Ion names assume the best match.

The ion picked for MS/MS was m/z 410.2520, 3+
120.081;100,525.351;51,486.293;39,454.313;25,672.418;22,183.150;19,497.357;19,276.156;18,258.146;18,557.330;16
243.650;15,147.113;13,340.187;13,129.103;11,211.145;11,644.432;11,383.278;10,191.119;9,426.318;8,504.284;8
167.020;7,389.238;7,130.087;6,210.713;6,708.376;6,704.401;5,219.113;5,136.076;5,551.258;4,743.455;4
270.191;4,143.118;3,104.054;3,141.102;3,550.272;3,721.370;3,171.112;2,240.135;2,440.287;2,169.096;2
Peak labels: 120.081 is imm. F, 129.103 is y1-H2O+, 130.087 is y1-NH3+, 141.102 is int. AP-CO, 147.113 is y1+, 169.096 is int. AP, 183.150 is int. PI-CO, 191.119 is int. AF-CO, 211.145 is int. PI, 219.113 is int. AF, 243.650 is y4++, 258.146 is y2-H2O+, 270.191 is b2+, 276.156 is y2+, 340.187 is int. PIE, 383.278 is b3+, 389.238 is y3+, 426.318 is a4+, 454.313 is b4+, 486.293 is y4+, 497.357 is a5+, 525.351 is b5+, 557.330 is y5+, 672.418 is b6+, 704.401 is y6+, 743.455 is b7+
Putative IDs:
1. RLLAAFAPIEK | confident
Chemical formula: C58H97N15O14 | Intensity explained: 87% | Bonds covered: 9 of 10 | Observed mass: 1227.734 Da | Order taken from the database: R1-L2

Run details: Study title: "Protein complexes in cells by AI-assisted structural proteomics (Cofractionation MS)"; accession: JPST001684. Sample source (organism): Bacillus subtilis subsp. subtilis str. 168. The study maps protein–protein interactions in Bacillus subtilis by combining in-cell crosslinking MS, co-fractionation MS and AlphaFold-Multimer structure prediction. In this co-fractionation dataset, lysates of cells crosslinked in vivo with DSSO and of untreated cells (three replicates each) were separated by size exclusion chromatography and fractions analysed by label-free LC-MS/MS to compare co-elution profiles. The sample: strain: 168. The proteins had been digested by trypsin. Spectrometer: Q Exactive.